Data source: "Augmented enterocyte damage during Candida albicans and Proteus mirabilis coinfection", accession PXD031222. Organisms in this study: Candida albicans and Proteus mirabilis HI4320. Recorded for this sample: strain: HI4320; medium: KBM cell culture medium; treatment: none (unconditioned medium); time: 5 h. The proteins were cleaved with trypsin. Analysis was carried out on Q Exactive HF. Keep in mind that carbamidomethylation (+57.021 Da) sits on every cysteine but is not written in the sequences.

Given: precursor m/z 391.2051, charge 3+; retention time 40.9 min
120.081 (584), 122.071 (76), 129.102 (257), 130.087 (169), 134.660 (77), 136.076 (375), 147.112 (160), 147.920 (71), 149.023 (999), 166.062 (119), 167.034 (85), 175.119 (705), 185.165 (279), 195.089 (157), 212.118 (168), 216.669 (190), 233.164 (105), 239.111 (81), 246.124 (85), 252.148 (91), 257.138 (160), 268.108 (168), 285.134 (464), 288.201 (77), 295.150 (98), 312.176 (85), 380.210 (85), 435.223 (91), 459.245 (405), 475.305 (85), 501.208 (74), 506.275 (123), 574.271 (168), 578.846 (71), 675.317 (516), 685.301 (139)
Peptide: VLFHTDFHR
Assignment confidence: high, 99%
Formula: C55H78N16O13; Theoretical neutral mass: 1170.5934 Da; Explained intensity: 38%; Bond coverage: 5 of 8; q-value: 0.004; Taxon: Proteus mirabilis; Precursor neutral mass: 1170.593 Da
Identified fragments: 175.119 y1, 312.176 y2, 459.245 y3, 574.271 y4, 675.317 y5, 295.150 y2-NH3, 185.165 a2, 501.208 internal FHTD, 120.081 F immonium